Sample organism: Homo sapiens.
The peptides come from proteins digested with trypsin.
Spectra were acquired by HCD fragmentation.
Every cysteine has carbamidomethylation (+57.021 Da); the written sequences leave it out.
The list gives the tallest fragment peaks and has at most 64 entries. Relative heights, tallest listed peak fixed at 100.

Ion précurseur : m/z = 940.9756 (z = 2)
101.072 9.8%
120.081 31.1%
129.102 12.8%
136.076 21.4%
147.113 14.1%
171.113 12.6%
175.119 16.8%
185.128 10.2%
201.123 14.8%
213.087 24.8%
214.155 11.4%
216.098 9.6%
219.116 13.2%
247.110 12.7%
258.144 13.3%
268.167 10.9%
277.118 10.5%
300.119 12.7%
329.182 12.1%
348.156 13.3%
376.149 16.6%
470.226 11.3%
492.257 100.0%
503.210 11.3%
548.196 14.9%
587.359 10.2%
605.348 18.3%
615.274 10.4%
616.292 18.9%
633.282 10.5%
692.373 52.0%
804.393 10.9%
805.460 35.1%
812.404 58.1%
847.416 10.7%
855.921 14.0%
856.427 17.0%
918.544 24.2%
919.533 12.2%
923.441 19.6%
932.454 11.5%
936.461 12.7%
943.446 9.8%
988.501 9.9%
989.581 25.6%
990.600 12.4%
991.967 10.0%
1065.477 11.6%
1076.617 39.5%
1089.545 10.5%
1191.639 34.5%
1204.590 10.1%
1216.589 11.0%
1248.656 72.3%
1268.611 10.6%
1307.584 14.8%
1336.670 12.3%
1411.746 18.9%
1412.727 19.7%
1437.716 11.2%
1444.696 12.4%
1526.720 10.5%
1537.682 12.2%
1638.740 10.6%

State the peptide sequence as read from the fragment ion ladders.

Given a precursor m/z of 940.9756 and a charge of 2+, the neutral mass equals 1879.937 Da.

y series, C-terminal end first, starting from the mass of water plus a proton (19.018):
y1 175.119: +156.101 = R
y(n) 492.257: +317.138 = a gap that may be M + W (this step gives no order)
y(n) 605.348: +113.091 = L/I
y(n) 692.373: +87.025 = S
y(n) 805.460: +113.087 = L/I
y(n) 918.544: +113.084 = L/I
y(n) 989.581: +71.037 = A
y(n) 1076.617: +87.036 = S
y(n) 1191.639: +115.022 = possibly D
y(n) 1248.656: +57.017 = G
Beyond the last y ion, up to the whole peptide (MH+): 632.29 = residues not identified by this step

b-ion series, N-terminus onward, starting at 1.007 (a proton):
b2 171.113: +170.106 = a gap that may be A + V, or G + L/I (this step gives no order)
b3 258.144: +87.031 = S
b5 470.226: +212.082 = a gap that may be D + P (this step gives no order)
b6 633.282: +163.056 = Y

Putting the steps together: (170.106 Da)S(212.082 Da)YG(115.022 Da)SALLSL(317.138 Da)R. This is not a full sequence. I and L are not distinguished.

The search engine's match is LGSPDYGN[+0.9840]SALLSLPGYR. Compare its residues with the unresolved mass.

170.106 = LG (calculated 170.106)
212.082 = PD (calculated 212.080)
115.022 = N[+0.9840] (calculated 115.027)
317.138 = PGY (calculated 317.138)
Peptide mass: 1879.932 Da (calculated).

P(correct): 0.99
Fragment ions: [(175.119, "y1"), (492.257, "y4"), (605.348, "y5"), (692.373, "y6"), (805.460, "y7"), (918.544, "y8"), (989.581, "y9"), (1076.617, "y10"), (1191.639, "y11"), (1248.656, "y12"), (812.404, "y15++"), (855.921, "y16++"), (171.113, "b2"), (258.144, "b3"), (470.226, "b5"), (633.282, "b6"), (847.416, "y16-NH3++"), (615.274, "b6-H2O"), (932.454, "prec-NH3++"), (185.128, "int AL"), (201.123, "int LS"), (213.087, "int PD"), (268.167, "int LPG"), (300.119, "int SPD"), (376.149, "int PDY"), (548.196, "int PDYGN[+0.9840]"), (136.076, "imm(Y)"), (856.427, "y16++ M+1")]